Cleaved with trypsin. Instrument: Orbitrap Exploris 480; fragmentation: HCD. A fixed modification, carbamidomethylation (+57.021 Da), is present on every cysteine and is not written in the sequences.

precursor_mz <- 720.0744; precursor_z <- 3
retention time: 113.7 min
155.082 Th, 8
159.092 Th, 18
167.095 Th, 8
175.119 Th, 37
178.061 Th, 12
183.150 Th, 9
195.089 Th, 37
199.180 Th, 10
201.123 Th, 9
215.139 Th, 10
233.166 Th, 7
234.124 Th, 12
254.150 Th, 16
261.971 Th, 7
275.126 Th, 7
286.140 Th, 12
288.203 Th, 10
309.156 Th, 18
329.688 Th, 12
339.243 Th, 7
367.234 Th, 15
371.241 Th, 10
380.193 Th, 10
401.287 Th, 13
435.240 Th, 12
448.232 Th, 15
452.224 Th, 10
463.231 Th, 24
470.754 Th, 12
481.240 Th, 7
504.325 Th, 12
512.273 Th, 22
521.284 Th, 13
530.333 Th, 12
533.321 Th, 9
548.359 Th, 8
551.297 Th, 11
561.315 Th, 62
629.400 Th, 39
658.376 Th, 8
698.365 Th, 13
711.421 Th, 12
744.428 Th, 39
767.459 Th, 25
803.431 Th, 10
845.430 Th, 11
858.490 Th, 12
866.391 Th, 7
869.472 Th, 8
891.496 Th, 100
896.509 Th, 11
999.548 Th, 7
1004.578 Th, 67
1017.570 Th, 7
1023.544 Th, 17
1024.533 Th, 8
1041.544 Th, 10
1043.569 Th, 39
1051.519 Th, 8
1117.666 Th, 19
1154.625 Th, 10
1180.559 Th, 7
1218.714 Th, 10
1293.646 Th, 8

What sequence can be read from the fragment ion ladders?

The neutral mass is 2157.201 Da for the 3+ precursor at m/z 720.0744.

y series, C-terminal residue first, counted from water plus a proton (19.018):
y1 175.119: +156.101 = R
y2 288.203: +113.084 = L/I
y3 401.287: +113.084 = L/I
y4 530.333: +129.046 = E
y5 629.400: +99.067 = V
y6 744.428: +115.028 = D
y7 891.496: +147.068 = F
y8 1004.578: +113.082 = L/I
y9 1117.666: +113.088 = L/I
y10 1218.714: +101.048 = T
How far from the last y ion to MH+? 939.49 = an unread stretch

b ladder (N-terminus first), start = proton (1.007):
b2 195.089: +194.082 = possibly G + H
b ion 448.232: +253.143 = possibly P + R
b ion 561.315: +113.083 = L/I
b ion 658.376: +97.061 = P
b ion 869.472: +211.096 = possibly N + P
b ion 1041.544: +172.072 = possibly A + T
b ion 1154.625: +113.081 = L/I

The complement of y 1218.714 lies 71.03 from b 869.472: A

Result: [194.082][253.143]LP[211.096]ATLLFDVELLR, incomplete where a mass is shown. L is written for L/I.

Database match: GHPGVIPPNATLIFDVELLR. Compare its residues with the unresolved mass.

GH weighs 194.080, for the gap of 194.082.
PGV weighs 253.143, for the gap of 253.143.
PN weighs 211.096, for the gap of 211.096.
Calculated mass 2157.195 Da; observed 2157.201 Da.

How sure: very strong
Matched peaks:
- 155.082: int. PG
- 167.095: a2+
- 175.119: y1+
- 195.089: b2+
- 215.139: int. TL
- 254.150: int. PGV
- 288.203: y2+
- 309.156: int. PPN
- 329.688: b7++
- 367.234: int. PGVI
- 380.193: int. PPNA
- 401.287: y3+
- 435.240: b9++
- 448.232: b5+
- 470.754: b10++
- 481.240: int. PPNAT
- 512.273: b11-H2O++
- 521.284: b11++
- 530.333: y4+
- 533.321: a6+
- 561.315: b6+
- 629.400: y5+
- 658.376: b7+
- 744.428: y6+
- 869.472: b9+
- 891.496: y7+
- 1004.578: y8+
- 1023.544: b11-H2O+
- 1024.533: b11-NH3+
- 1041.544: b11+
- 1117.666: y9+
- 1154.625: b12+
- 1218.714: y10+